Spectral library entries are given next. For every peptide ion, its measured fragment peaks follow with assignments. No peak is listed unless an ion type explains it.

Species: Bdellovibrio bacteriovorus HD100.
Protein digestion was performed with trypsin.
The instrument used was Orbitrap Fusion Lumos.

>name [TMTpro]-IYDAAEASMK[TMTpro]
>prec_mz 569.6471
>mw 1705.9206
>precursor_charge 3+
m/z          Int.         ion
--------------------------------------
451.3193     100          y1
767.4252     90           b4
696.3884     78           b3
838.4634     47           b5
582.3617     37           y2
669.3904     36           y3
418.2989     27           b1
305.2134     27           intact tag
740.4291     19           y4
581.3629     18           b2
201.0867     16           int(AE)
967.5083     10           b6
851.4572     8            y5-H2O
390.3044     6            a1
//
P(correct): 0.99

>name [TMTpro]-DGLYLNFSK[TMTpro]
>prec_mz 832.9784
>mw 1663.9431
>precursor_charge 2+
m/z          Int.         ion
--------------------------------------
753.4089     100          b4
590.3461     73           b3
799.4616     67           y4
980.5347     66           b6
420.2407     63           b1
866.4907     58           b5
538.3501     55           y2
685.4214     55           y3
451.3193     46           y1
1245.7147    40           y8
1075.6074    39           y6
1127.6005    38           b7
912.5474     36           y5
562.3502     35           a3
305.2142     31           intact tag
477.2620     29           b2
824.4655     28           parent-NH3^2
725.4138     21           a4
1214.6355    16           b8
1099.6063    15           a7
838.4954     12           a5
782.4349     8            y4-NH3
952.5344     8            a6
//
P(correct): 0.99

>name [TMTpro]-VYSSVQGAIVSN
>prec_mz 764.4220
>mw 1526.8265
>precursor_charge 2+
m/z          Int.         ion
--------------------------------------
741.4102     100          b4
1096.5939    98           b8
840.4778     96           b5
723.3995     77           b4-H2O
404.2825     38           b1
1025.5585    38           b7
567.3469     35           b2
968.5343     35           b6
220.0927     32           y2
654.3768     29           b3
822.4676     26           b5-H2O
186.0872     19           int(QG)
636.3674     19           b3-H2O
1209.6843    18           b9
203.0662     14           y2-NH3
1068.5995    13           a8
257.1241     13           int(QGA)
812.4795     13           a5
319.1611     9            y3
228.1344     8            int(VQ)
242.1498     8            int(GAI)
305.2137     7            intact tag
285.1553     6            int(VQG)
213.1586     5            int(IV)
1181.6895    5            a9
341.2176     4            int(GAIV)
376.2886     4            a1
940.5409     4            a6
//
P(correct): 0.99